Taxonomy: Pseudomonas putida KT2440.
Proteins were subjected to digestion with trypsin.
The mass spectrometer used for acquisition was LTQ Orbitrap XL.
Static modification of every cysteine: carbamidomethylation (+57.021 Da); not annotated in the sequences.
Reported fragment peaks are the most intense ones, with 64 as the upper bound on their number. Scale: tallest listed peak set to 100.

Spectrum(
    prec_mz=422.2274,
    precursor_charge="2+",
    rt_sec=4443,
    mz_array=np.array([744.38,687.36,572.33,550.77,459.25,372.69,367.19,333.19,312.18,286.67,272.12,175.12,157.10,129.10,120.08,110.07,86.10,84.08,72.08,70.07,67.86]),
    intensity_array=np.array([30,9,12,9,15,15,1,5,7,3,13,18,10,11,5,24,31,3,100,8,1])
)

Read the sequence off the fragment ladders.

From precursor m/z 422.2274 and charge 2+, the neutral mass comes to 842.440 Da.

y series, read from the C-terminus, beginning at water plus a proton (19.018):
y1 175.12: +156.10 = R
y2 312.18: +137.06 = H
y3 459.25: +147.07 = F
y4 572.33: +113.08 = L/I
y5 687.36: +115.03 = D
y6 744.38: +57.02 = G
Subtracting the last y ion from MH+: 99.07 = V

Starting from a proton (1.007), the b series reads from the N-terminus:
b ion 157.10: +156.09 = perhaps R, or G + V (order unknown)
b ion 272.12: +115.02 = D

It matches VGDLFHR, which is 842.440 Da by calculation. These steps cannot tell L from I.

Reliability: 99%
Interpreted peaks: V immonium at 72.08, L/I immonium at 86.10, H immonium at 110.07, F immonium at 120.08, a2+ at 129.10, b2+ at 157.10, y1+ at 175.12, b3+ at 272.12, y4++ at 286.67, y2+ at 312.18, y6++ at 372.69, y3+ at 459.25, y4+ at 572.33, y5+ at 687.36, y6+ at 744.38